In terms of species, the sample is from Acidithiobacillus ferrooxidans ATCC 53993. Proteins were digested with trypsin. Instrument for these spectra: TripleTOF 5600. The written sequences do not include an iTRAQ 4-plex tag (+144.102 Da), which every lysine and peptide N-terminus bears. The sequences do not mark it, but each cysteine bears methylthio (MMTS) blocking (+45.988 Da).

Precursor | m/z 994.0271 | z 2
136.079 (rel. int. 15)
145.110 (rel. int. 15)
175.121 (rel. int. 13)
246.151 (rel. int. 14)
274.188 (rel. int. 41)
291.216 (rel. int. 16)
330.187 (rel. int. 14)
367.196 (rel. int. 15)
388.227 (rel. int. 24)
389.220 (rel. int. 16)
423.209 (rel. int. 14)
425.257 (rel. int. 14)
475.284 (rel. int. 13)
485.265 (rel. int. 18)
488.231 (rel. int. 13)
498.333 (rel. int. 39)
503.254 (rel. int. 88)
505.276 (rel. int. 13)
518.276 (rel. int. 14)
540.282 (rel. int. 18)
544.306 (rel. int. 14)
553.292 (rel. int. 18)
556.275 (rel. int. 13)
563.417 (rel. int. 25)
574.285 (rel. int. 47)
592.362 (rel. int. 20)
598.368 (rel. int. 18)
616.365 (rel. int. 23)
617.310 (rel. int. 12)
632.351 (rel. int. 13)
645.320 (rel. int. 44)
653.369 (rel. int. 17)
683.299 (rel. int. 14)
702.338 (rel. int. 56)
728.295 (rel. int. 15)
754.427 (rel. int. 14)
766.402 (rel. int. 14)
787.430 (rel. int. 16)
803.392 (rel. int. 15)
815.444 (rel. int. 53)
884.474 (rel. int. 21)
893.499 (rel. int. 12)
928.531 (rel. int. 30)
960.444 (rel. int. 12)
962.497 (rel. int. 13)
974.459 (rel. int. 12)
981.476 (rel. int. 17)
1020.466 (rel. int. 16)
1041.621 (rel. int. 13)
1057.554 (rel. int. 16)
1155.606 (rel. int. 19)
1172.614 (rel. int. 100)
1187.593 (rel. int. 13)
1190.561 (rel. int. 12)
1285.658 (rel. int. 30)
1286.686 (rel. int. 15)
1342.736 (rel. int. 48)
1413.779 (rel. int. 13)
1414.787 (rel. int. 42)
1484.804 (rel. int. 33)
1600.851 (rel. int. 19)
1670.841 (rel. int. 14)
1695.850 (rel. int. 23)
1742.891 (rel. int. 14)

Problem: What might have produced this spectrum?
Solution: TAADAAGLPIVTELMDVR
Probability: 0.99

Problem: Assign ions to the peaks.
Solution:
- 145.110: whole tag
- 175.121: y_1
- 274.188: y_2
- 388.227: b_3
- 389.220: y_3
- 503.254: b_4
- 556.275: b_5-H2O
- 574.285: b_5
- 645.320: b_6
- 815.444: b_8
- 962.497: y_8
- 1057.554: y_9-H2O
- 1155.606: y_10-NH3
- 1172.614: y_10
- 1342.736: y_12
- 1413.779: y_13
- 1484.804: y_14
- 1695.850: b_16-H2O

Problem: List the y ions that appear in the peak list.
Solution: y1, y2, y3, y8, y10, y12, y13 and y14.